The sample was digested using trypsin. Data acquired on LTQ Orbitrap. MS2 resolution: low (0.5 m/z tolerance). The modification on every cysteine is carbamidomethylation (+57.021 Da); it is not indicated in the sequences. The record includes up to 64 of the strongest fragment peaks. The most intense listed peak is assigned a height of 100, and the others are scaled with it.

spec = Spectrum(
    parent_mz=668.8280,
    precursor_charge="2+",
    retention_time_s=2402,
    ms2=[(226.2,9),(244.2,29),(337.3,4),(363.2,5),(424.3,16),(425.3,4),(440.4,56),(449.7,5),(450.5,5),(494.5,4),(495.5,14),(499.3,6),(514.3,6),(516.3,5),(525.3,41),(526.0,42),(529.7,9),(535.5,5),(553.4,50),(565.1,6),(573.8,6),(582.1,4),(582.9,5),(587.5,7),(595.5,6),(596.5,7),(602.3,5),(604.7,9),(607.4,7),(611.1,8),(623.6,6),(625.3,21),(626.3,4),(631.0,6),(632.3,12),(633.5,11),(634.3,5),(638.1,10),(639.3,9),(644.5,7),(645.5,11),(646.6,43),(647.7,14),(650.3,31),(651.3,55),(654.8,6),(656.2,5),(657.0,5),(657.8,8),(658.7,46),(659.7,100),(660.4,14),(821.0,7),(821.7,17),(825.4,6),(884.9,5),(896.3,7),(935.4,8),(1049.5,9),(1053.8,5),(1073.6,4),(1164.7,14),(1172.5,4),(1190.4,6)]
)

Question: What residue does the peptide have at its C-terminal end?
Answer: K (lysine).

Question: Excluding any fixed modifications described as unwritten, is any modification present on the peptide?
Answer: Yes, the peptide has a heavy SILAC label on K12.

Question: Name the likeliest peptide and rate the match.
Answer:
1) ATDNNYYASALK(+6), probability 0.99

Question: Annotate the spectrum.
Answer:
- y_3+, 337.3
- y_4+, 424.3
- y_4+ 13C, 425.3
- y_5+, 495.5
- b_5-NH3+, 499.3
- b_5+, 516.3
- y_9++, 525.3
- y_10++, 582.9
- y_6+, 658.7
- precursor-H2O++, 659.7
- y_7+, 821.7
- b_7-NH3+, 825.4
- b_8-NH3+, 896.3
- y_8+, 935.4
- y_9+, 1049.5
- y_10+, 1164.7